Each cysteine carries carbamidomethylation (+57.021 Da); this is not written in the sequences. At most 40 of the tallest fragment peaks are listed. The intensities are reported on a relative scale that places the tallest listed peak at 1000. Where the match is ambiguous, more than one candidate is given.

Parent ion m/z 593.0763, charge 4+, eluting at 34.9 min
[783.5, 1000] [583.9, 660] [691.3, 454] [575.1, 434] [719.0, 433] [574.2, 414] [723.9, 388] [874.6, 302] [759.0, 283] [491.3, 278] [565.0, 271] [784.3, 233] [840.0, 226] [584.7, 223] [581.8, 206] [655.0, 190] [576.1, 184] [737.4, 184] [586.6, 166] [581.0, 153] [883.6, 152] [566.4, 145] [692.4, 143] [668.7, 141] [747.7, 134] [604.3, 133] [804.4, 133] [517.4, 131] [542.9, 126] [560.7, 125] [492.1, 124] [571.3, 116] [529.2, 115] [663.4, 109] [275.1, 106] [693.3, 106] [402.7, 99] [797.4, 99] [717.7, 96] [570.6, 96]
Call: AELNKQIVHFQQELSLSEKK
Confidence: very strong
Mods: none | Formula: C105H173N29O33 | Calculated mass: 2368.2751 Da | Error: +0.4 ppm | Explained intensity: 52% | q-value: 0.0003 | Measured neutral mass: 2368.276 Da | Order not fixed by the main ion series: A1-E2, L3-I7, F10-Q11, S17-E18
What each peak is: y2 = 275.1 | y7(2+) = 402.7 | y4 = 491.3 | y4 M+1 = 492.1 | b9(2+) = 517.4 | y5 = 604.3 | b11(2+) = 655.0 | y11(2+) = 668.7 | y6 = 691.3 | y6 M+1 = 692.4 | b12(2+) = 719.0 | y18(3+) = 723.9 | y12(2+) = 737.4 | b13(2+) = 783.5 | b7 = 797.4 | y7 = 804.4 | b14(2+) = 840.0 | b15-18(2+) = 874.6 | b15(2+) = 883.6

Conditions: For these measurements the instrument was Orbitrap Fusion ETD and fragmentation was done by CID. MS2 resolution: low (0.5 m/z tolerance). The peptides are synthetic standards.